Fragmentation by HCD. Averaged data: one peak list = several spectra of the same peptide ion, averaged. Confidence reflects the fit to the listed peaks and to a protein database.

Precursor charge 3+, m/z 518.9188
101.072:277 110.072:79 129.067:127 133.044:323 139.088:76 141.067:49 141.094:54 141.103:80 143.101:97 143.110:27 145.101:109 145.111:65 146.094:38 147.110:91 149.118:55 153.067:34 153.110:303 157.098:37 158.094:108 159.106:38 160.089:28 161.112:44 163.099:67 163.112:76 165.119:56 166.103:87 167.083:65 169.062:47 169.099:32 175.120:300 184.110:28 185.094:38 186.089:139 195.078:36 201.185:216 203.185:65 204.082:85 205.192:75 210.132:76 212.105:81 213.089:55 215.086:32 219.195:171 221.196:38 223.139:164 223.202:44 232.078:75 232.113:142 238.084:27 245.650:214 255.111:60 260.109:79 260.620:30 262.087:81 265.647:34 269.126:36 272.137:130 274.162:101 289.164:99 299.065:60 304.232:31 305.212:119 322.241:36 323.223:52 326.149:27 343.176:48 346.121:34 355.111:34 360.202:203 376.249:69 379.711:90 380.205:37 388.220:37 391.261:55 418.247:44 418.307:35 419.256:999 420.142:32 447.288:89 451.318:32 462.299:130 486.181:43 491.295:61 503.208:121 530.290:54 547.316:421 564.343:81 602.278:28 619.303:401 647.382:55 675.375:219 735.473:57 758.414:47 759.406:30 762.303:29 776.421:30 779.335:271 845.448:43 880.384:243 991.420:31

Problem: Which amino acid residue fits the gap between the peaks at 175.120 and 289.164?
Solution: Difference 114.044, in line with asparagine (N) (residue mass 114.043).

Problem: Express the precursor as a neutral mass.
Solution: 1553.735 Da, which is the difference m/z − 1.00728 multiplied by 3.

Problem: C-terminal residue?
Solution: Arginine [R].

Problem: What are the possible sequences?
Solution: [+304.2054]-NAGQTC[+57.0215]VC[+57.0215]ANR
Confidence: 99%

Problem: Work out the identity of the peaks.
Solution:
101.07  Q immonium
129.07  internal AG
133.04  C(cam) immonium
158.09  y1-NH3
175.12  y1
186.09  internal GQ
204.08  internal C[+57.0215]A-CO
232.08  internal C[+57.0215]A
232.11  internal C[+57.0215]V-CO
260.11  internal C[+57.0215]V
260.62  y4(2+)
262.09  internal TC[+57.0215]
272.14  y2-NH3
289.16  y2
305.21  cleaved tag
343.18  y3-NH3
346.12  internal C[+57.0215]AN
360.20  y3
391.26  a1
419.26  b1
420.14  internal C[+57.0215]VC[+57.0215]
462.30  a2
503.21  y4-NH3
530.29  b3-NH3
547.32  b3
602.28  y5-NH3
619.30  y5
647.38  a4
675.38  b4
758.41  b5-H2O
759.41  b5-NH3
762.30  y6-NH3
776.42  b5
779.34  y6
880.38  y7
991.42  y8-NH3

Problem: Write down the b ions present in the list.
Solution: b1, b3, b4 and b5.

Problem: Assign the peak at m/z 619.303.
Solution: The signal at m/z 619.303 is annotated y5: the last 5 residues (VCANR), charge 1+.

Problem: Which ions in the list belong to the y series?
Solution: y1, y2, y3, y4, y5, y6 and y7.

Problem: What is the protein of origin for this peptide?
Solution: Succinate-semialdehyde dehydrogenase [NADP(+)] GabD (gabD, P25526), residues 284 to 294.